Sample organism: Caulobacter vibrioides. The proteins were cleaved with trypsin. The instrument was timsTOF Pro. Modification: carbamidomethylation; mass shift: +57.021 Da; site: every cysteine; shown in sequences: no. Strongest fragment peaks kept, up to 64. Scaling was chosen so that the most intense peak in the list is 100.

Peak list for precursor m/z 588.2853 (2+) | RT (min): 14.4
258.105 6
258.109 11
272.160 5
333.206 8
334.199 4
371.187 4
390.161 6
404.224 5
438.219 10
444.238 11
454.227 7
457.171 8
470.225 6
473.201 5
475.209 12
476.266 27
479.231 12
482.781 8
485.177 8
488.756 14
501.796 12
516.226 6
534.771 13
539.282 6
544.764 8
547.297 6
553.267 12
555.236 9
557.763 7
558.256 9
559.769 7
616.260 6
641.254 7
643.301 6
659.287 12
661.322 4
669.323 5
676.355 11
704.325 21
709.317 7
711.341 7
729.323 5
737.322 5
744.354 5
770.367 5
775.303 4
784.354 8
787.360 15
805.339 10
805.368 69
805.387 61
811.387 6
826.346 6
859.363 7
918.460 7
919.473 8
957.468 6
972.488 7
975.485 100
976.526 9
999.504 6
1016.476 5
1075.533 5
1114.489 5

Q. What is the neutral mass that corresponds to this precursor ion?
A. Neutral mass = 2 × (m/z − 1.00728) = 1174.556 Da.

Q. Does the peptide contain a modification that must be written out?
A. None to report.

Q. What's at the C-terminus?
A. Lysine, K.

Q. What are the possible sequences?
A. AEGLTDNAAWK
Certainty: confident, 99%
Competing matches: none found

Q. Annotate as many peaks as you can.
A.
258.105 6 unknown
258.109 11 b(3)
272.160 5 GLT internal
333.206 8 unknown
334.199 4 unknown
371.187 4 b(4)
390.161 6 unknown
404.224 5 y(3)
438.219 10 unknown
444.238 11 unknown
454.227 7 b(5)-18
457.171 8 unknown
470.225 6 unknown
473.201 5 unknown
475.209 12 unknown
476.266 27 unknown
479.231 12 y(9)-18(2+)
482.781 8 unknown
485.177 8 unknown
488.756 14 unknown
501.796 12 unknown
516.226 6 unknown
534.771 13 unknown
539.282 6 unknown
544.764 8 unknown
547.297 6 unknown
553.267 12 unknown
555.236 9 unknown
557.763 7 unknown
558.256 9 unknown
559.769 7 unknown
616.260 6 unknown
641.254 7 unknown
643.301 6 unknown
659.287 12 unknown
661.322 4 unknown
669.323 5 unknown
676.355 11 unknown
704.325 21 y(6)
709.317 7 unknown
711.341 7 unknown
729.323 5 unknown
737.322 5 unknown
744.354 5 unknown
770.367 5 unknown
775.303 4 unknown
784.354 8 unknown
787.360 15 y(7)-18
805.339 10 unknown
805.368 69 unknown
805.387 61 y(7)
811.387 6 unknown
826.346 6 b(9)-17
859.363 7 unknown
918.460 7 y(8)
919.473 8 unknown
957.468 6 y(9)-18
972.488 7 unknown
975.485 100 y(9)
976.526 9 unknown
999.504 6 unknown
1016.476 5 unknown
1075.533 5 unknown
1114.489 5 unknown